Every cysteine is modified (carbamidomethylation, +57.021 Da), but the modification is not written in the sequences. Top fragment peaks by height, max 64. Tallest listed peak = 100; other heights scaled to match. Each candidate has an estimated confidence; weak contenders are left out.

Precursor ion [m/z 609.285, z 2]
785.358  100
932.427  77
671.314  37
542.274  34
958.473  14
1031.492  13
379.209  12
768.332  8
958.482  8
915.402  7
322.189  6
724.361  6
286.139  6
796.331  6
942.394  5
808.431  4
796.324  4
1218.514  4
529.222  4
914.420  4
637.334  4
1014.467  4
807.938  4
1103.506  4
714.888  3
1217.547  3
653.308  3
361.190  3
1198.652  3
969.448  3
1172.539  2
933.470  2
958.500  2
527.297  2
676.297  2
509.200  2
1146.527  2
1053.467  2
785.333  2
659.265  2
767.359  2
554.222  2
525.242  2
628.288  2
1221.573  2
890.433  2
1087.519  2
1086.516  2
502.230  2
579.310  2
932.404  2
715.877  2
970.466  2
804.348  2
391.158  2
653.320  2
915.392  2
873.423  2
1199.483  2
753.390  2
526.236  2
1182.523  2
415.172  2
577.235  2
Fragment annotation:
* 379.209 = y3
* 542.274 = y4
* 671.314 = y5
* 785.358 = y6
* 932.427 = y7
* 1031.492 = y8
* 1146.527 = y9
* 286.139 = b3
* 676.297 = b6
* 525.242 = y4-NH3
* 653.308 = y5-H2O
* 767.359 = y6-H2O
* 768.332 = y6-NH3
* 914.420 = y7-H2O
* 915.402 = y7-NH3
* 1014.467 = y8-NH3
* 659.265 = b6-NH3
* 361.190 = internal-VFN
* 391.158 = internal-FNE
* 554.222 = internal-FNEY
Proposed sequence: ADVFNEYFGR [confident]
PTMs: none
Calculated mass: 1216.5513 Da
Explained intensity: 70%
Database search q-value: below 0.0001
Source protein: Insulinase family protein (D1632_00705, A0A3M7LG34)
Species: Chryseobacterium nematophagum
Measured neutral mass: 1216.555 Da
Order not fixed by the main ion series: F8-R10

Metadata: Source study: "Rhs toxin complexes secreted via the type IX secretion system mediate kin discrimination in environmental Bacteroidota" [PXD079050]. Taxonomy: Chryseobacterium nematophagum. Sample details: material: culture supernatant (secreted proteins); time: overnight culture; extract: TCA precipitation. The protein sample was treated with trypsin for digestion. Spectrometer: timsTOF HT.